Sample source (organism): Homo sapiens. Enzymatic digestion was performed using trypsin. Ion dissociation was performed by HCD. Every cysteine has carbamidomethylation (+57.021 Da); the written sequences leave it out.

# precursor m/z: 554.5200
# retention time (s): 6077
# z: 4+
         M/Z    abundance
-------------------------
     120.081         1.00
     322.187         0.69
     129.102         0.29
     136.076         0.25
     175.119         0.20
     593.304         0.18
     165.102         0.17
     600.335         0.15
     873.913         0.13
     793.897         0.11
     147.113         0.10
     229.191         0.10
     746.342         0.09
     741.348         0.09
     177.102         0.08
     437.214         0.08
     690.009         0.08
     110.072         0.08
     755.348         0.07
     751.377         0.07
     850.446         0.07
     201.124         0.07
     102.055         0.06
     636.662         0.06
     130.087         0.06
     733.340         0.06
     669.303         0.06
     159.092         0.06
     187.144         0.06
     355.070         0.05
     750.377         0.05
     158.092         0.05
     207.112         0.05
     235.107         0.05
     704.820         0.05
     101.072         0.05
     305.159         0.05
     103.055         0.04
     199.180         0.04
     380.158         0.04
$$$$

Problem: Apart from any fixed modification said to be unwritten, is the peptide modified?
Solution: No modification to report.

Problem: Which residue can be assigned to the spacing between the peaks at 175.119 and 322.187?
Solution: Observed 147.068, residue mass 147.068, matched to phenylalanine (F).

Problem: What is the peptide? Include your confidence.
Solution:
  FCAGRFPDRTEATIGVDFR | good, 90%

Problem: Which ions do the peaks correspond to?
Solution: 102.055 (immonium E), 120.081 (immonium F), 158.092 (y(1)-NH3), 175.119 (y(1)), 305.159 (y(2)-NH3), 322.187 (y(2)), 437.214 (y(3)), 593.304 (y(5)), 636.662 (y(17)(3+)), 669.303 (b(11)(2+)), 690.009 (y(18)(3+)), 704.820 (b(12)(2+)), 746.342 (b(13)-H2O(2+)), 755.348 (b(13)(2+))

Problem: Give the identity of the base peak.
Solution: Peak at m/z 120.081, assigned immonium F: the immonium ion of phenylalanine.

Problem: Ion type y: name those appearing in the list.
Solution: y1, y2, y3, y5, y17 and y18.